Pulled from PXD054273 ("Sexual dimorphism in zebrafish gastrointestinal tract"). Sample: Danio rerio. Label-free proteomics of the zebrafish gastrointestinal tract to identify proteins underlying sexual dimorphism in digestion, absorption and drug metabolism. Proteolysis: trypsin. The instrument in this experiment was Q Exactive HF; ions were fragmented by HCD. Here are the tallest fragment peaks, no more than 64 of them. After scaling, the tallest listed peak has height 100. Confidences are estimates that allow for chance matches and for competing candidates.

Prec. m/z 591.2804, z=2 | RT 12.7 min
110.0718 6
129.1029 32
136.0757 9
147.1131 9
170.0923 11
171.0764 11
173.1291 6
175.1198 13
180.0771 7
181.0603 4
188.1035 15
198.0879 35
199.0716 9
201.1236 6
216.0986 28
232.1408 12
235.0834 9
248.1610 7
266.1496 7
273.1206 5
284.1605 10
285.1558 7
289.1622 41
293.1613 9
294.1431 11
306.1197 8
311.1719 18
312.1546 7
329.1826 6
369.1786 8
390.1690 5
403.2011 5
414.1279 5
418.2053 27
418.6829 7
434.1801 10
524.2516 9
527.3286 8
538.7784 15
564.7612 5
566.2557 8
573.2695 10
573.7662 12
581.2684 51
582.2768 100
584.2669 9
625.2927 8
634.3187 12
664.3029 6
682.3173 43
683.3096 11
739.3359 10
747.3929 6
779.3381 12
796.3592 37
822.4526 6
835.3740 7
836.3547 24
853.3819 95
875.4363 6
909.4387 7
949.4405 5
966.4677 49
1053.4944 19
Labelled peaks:
175.1198 y(1)+
232.1408 y(2)+
418.2053 y(3)+
581.2684 y(4)+
682.3173 y(5)+
796.3592 y(6)+
853.3819 y(7)+
966.4677 y(8)+
1053.4944 y(9)+
216.0986 b(2)+
329.1826 b(3)+
664.3029 y(5)-H2O+
779.3381 y(6)-NH3+
390.1690 y(6)-NH3++
835.3740 y(7)-H2O+
836.3547 y(7)-NH3+
418.6829 y(7)-NH3++
949.4405 y(8)-NH3+
198.0879 b(2)-H2O+
199.0716 b(2)-NH3+
311.1719 b(3)-H2O+
312.1546 b(3)-NH3+
369.1786 b(4)-NH3+
584.2669 b(6)-NH3+
188.1035 a(2)+
582.2768 prec-H2O++
173.1291 int SI-CO
201.1236 int SI
273.1206 int GNT
285.1558 int IGN
136.0757 Imm-Y
Suggested sequence: QSIGNTYE[Carbamidomethyl]GR
Conf.: likely, 70%
Not ruled out: anything else (long shot, 30%)
Observed mass: 1180.546 Da